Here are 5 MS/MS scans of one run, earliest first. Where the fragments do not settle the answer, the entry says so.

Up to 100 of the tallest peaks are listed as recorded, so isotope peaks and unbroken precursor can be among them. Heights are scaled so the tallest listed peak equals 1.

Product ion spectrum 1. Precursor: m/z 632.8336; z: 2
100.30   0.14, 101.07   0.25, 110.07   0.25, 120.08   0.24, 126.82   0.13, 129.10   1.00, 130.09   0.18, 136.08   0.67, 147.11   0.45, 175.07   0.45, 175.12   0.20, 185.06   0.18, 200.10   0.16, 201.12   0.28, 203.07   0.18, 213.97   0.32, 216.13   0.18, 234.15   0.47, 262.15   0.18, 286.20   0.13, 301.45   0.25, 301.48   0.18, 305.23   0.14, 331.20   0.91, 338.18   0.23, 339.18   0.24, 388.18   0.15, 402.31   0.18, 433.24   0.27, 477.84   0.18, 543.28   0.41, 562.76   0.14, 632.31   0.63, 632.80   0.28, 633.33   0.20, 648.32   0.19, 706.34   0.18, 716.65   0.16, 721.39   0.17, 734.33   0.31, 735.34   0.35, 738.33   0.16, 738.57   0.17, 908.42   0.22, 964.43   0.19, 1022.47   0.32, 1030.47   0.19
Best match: KLSSAAYPDPSK picked at isotope +1 (99%)
Modified residues: none
Formula: C56H90N14O19
Monoisotopic mass: 1262.6507 Da
Fragment assignments: 129.10 y1-H2O; 130.09 y1-NH3; 136.08 Imm-Y; 147.11 y1; 216.13 y2-H2O; 234.15 y2; 331.20 y3; 543.28 y5; 706.34 y6; 721.39 b7; 1022.47 y10

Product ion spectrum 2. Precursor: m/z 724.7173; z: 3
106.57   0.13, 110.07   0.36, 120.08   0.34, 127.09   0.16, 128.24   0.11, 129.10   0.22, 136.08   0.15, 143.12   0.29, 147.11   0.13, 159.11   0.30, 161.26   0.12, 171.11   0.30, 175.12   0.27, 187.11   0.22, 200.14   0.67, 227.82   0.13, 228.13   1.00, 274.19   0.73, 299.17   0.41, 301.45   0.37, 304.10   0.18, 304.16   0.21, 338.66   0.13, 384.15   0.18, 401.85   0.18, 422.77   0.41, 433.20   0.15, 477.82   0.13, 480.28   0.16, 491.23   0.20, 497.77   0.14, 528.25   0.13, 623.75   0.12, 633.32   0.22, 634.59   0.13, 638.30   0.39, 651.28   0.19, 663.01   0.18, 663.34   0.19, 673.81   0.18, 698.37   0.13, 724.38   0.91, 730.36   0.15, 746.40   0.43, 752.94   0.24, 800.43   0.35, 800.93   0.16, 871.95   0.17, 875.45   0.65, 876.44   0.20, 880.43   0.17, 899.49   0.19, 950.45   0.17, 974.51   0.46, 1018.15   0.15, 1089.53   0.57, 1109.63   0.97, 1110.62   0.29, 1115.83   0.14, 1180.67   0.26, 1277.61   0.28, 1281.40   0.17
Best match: NLALC[Carbamidomethyl]PANHAPLQEASVIPR picked at isotope +1 (90%)
Modified residues: carbamidomethylation on C5
Formula: C94H155N29O28S
Monoisotopic mass: 2170.1317 Da
Fragment assignments: 110.07 Imm-H; 175.12 y1; 200.14 a2; 228.13 b2; 299.17 b3; 491.23 int PANHA; 724.38 p+++; 800.43 y15++; 800.93 y15++ iso1; 899.49 y8; 1109.63 y10; 1180.67 y11

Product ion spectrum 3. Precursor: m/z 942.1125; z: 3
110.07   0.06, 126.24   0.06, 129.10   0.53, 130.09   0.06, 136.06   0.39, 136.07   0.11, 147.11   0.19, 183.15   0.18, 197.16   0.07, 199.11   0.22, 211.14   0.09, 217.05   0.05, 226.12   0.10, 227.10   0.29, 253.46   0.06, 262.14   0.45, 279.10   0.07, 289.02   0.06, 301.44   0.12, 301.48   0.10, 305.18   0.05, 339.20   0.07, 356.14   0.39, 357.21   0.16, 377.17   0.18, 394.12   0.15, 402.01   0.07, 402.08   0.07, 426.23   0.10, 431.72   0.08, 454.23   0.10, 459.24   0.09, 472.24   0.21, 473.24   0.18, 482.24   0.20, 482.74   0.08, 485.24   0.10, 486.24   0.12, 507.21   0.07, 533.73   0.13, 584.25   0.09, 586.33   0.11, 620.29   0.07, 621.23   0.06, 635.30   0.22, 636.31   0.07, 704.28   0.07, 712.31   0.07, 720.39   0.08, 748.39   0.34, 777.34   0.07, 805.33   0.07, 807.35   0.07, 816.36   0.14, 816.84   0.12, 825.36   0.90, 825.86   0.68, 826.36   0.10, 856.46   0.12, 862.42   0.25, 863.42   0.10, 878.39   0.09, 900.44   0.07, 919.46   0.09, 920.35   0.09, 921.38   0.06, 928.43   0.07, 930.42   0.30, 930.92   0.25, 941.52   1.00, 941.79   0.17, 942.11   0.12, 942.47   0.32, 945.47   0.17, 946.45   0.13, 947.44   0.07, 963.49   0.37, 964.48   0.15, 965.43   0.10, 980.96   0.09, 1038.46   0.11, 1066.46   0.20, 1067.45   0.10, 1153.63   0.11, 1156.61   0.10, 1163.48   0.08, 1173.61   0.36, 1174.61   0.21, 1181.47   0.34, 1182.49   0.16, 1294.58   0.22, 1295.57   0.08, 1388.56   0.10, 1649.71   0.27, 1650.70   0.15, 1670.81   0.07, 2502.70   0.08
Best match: KLDDYLNTPLPEEIDTSTREDDDK picked at isotope +2 (98%)
Modified residues: none
Formula: C119H188N30O49
Monoisotopic mass: 2821.3141 Da
Fragment assignments: 129.10 y1-H2O; 130.09 y1-NH3; 136.07 Imm-Y; 147.11 y1; 183.15 int PL-CO; 199.11 int TP; 211.14 int PL; 227.10 int PE; 262.14 y2; 279.10 int DY; 339.20 b3-H2O; 356.14 int PEE; 357.21 b3; 377.17 y3; 394.12 int DDY; 431.72 b7++; 454.23 b4-H2O; 472.24 b4; 473.24 b8-H2O++; 482.24 b8++; 482.74 b8++ iso1; 533.73 y9++; 584.25 int PEEID; 621.23 y5; 635.30 b5; 636.31 b5 iso1; 712.31 y12++; 720.39 a6; 748.39 b6; 777.34 y6; 816.36 y14-H2O++; 816.84 y14-NH3++; 825.36 y14++; 825.86 y14++ iso1; 826.36 y14++ iso2; 862.42 b7; 863.42 b7 iso1; 878.39 y7; 930.42 y16++; 930.92 y16++ iso1; 945.47 b8-H2O; 946.45 b8-NH3; 963.49 b8; 964.48 b8 iso1; 965.43 y8; 980.96 y17++; 1066.46 y9; 1156.61 b10-NH3; 1163.48 y10-H2O; 1173.61 b10; 1174.61 b10 iso1; 1181.47 y10; 1182.49 y10 iso1; 1294.58 y11; 1649.71 y14; 1650.70 y14 iso1

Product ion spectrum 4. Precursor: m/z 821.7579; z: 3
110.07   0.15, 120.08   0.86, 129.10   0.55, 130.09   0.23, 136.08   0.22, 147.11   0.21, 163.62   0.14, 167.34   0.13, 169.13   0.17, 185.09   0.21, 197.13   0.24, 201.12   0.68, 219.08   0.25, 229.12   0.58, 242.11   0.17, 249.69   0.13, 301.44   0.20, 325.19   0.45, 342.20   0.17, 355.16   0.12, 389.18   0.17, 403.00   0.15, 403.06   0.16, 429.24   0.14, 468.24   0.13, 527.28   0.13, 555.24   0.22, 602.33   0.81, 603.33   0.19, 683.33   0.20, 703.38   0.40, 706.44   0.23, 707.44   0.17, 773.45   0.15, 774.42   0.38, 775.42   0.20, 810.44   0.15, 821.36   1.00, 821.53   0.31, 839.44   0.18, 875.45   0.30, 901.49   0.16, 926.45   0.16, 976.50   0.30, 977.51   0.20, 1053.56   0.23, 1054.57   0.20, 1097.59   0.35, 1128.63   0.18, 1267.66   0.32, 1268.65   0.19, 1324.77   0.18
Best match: DLLSGVKPQDVDFATTATPVQMK picked at isotope +2 (99%)
Modified residues: none
Formula: C108H177N27O36S
Monoisotopic mass: 2460.2570 Da
Fragment assignments: 120.08 Imm-F; 129.10 y1-H2O; 130.09 y1-NH3; 147.11 y1; 169.13 int PV-CO; 197.13 int PV; 201.12 a2; 229.12 b2; 325.19 int PVQ; 342.20 b3; 389.18 y3-NH3; 429.24 b4; 468.24 b5-H2O; 527.28 b10++; 555.24 int PQDVD; 602.33 y5; 603.33 y5 iso1; 703.38 y6; 774.42 y7; 775.42 y7 iso1; 875.45 y8; 976.50 y9; 977.51 y9 iso1; 1053.56 b10; 1054.57 b10 iso1; 1267.66 b12; 1268.65 b12 iso1

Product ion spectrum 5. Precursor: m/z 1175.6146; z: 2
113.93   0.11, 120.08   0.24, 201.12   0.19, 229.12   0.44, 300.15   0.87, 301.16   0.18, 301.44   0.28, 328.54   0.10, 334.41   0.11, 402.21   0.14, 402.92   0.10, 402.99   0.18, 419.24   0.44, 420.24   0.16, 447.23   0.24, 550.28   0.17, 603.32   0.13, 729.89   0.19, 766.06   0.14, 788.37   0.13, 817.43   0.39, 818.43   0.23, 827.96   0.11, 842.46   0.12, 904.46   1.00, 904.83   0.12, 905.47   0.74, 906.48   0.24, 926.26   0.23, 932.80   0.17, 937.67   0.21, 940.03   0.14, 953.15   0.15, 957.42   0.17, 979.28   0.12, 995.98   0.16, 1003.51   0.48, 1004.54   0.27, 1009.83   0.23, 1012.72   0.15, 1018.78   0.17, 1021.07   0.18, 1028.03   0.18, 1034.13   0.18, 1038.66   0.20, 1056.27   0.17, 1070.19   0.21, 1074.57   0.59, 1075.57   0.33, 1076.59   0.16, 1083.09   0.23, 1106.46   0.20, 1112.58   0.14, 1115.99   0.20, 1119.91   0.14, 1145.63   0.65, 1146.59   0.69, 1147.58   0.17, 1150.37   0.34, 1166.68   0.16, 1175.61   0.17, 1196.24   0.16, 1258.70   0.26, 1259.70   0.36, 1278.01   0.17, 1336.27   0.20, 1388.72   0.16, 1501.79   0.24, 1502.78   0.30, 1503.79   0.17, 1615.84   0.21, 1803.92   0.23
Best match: DLAFVGMLNEIAAVSPVAMPFR picked at isotope +2 (60%); alternatively DLAFVGMLN[Deamidated]EIAAVSPVAMPFR picked at isotope +1 (40%)
Deamidation and a 13C precursor both add about 1 Da.
Fragment assignments, taking the likeliest candidate: 120.08 Imm-F; 201.12 a2; 229.12 b2; 300.15 b3; 301.16 b3 iso1; 402.21 y3-NH3; 419.24 y3; 420.24 y3 iso1; 447.23 b4; 550.28 y4; 603.32 b6; 817.43 y7; 818.43 y7 iso1; 904.46 y8; 905.47 y8 iso1; 906.48 y8 iso2; 1074.57 y10; 1075.57 y10 iso1; 1145.63 y11; 1258.70 y12; 1259.70 y12 iso1; 1501.79 y14

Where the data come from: This sample is of Sus scrofa domesticus origin. The protein sample was treated with trypsin for digestion. The measurements used Q Exactive HF as the mass spectrometer and HCD for fragmentation.